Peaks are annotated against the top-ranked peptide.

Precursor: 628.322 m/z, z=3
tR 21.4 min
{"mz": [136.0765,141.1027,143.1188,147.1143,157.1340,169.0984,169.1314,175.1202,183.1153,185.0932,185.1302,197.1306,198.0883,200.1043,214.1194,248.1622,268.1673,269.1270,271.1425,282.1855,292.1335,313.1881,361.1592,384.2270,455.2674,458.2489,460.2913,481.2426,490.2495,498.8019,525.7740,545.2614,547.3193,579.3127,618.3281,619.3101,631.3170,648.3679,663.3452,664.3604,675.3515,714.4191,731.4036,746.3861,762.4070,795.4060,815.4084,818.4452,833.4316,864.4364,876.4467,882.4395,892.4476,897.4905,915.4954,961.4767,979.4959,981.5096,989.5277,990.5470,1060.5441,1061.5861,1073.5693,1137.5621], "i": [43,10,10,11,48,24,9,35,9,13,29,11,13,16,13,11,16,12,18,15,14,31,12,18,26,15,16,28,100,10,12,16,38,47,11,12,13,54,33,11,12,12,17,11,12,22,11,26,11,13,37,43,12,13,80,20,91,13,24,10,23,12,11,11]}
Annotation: 175.1202 y1, 460.2913 y4, 547.3193 y5, 648.3679 y6, 795.4060 y7, 882.4395 y8, 979.4959 y9, 490.2495 y9^2, 525.7740 y10^2, 1137.5621 y11, 185.1302 b2, 313.1881 b3, 384.2270 b4, 455.2674 b5, 618.3281 b6, 675.3515 b7, 746.3861 b8, 833.4316 b9, 818.4452 y8-CH4SO, 864.4364 y8-H2O, 915.4954 y9-CH4SO, 961.4767 y9-H2O, 458.2489 y9-CH4SO^2, 481.2426 y9-H2O^2, 1073.5693 y11-CH4SO, 815.4084 b9-H2O, 157.1340 a2, 141.1027 int AP-CO, 169.0984 int AP, 185.0932 int PS, 200.1043 int QA, 271.1425 int QAA, 292.1335 int AYG, 136.0765 imm Y
Peptide candidates:
  ALQAAYGASAPSM(ox)TSATLR [high]
Calculated mass: 1881.9255 Da
Backbone bonds with an ion: 15 of 18
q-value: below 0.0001
Precursor neutral mass: 1881.944 Da
Residues the ladder does not order: A1-L2, A16-L18

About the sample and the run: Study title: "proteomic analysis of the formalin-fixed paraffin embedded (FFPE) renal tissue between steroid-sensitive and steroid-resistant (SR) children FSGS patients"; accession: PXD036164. Sample organism: Homo sapiens. Recorded for this sample: material: kidney biopsy, formalin-fixed paraffin-embedded; clinical group: focal segmental glomerulosclerosis (children). The digest was prepared with trypsin. Precursors were fragmented using HCD; instrument: Q Exactive HF.